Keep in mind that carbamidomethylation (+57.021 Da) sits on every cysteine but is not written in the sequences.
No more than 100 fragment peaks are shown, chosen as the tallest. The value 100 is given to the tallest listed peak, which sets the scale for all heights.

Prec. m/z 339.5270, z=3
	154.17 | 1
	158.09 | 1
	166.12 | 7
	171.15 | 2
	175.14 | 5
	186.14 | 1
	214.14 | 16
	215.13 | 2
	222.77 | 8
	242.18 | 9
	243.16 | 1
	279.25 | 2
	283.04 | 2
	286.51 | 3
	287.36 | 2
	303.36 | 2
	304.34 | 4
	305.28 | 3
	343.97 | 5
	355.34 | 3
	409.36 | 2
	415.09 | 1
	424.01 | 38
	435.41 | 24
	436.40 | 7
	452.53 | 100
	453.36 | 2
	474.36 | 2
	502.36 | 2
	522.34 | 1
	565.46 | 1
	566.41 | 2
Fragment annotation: 175.14 y1+; 424.01 y6++; 452.53 y7++; 171.15 b2+
ID: LGCLEIRR - secure
Mods: only the fixed ones
Matched intensity: 55%
Bonds covered: 3 of 7
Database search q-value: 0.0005
Stretches of unproven order: C3-R7

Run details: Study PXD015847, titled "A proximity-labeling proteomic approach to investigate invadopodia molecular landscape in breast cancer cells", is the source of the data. Organism of origin: Homo sapiens. Recorded for this sample: strain: MDA-MB-231; material: cells; extract: avidin pulldown of biotinylated proteins. The digesting enzyme was trypsin. Acquisition was done on LTQ Orbitrap Velos. Expect fragment mass errors of up to 0.5 m/z.